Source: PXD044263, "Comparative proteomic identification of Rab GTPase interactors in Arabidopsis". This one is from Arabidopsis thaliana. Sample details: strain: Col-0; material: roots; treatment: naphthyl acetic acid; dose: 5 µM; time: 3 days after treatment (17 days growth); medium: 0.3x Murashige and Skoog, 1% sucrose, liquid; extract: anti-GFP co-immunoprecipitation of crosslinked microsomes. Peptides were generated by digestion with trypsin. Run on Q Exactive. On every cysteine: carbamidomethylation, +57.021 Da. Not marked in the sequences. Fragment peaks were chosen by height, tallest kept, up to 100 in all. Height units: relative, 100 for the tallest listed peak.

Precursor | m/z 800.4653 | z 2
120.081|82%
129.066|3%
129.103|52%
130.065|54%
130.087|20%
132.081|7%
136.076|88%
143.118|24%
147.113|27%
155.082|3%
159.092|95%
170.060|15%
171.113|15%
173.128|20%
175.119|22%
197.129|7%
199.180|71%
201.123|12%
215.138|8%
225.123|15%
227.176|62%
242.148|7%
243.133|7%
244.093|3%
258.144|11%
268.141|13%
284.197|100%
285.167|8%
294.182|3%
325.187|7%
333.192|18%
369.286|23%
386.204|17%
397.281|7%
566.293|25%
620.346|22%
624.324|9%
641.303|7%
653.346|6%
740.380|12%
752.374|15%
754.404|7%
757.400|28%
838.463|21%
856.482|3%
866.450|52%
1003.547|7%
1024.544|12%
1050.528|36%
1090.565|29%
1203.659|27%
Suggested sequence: LLGILSFVHSTVWK
Confidence: 99%
PTMs: none | Calculated mass: 1598.9184 Da | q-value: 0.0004 | Protein: Trafficking protein particle complex subunit (TRAPPC5, Q9FGU1) | Order not fixed by the main ion series: F7-V8, S10-V12
Peak assignments: 284.197 (b3+) | 159.092 (immonium W) | 120.081 (immonium F) | 199.180 (a2+) | 227.176 (b2+) | 129.103 (y1-H2O+) | 1090.565 (y9+) | 757.400 (y6+) | 147.113 (y1+) | 1203.659 (y10+) | 143.118 (int. LG-CO) | 369.286 (a4+) | 620.346 (y5+) | 838.463 (y7-H2O+) | 173.128 (int. LS-CO) | 130.087 (y1-NH3+) | 333.192 (y2+) | 171.113 (int. LG) | 740.380 (y6-NH3+) | 201.123 (int. LS) | 397.281 (b4+) | 1003.547 (y8+)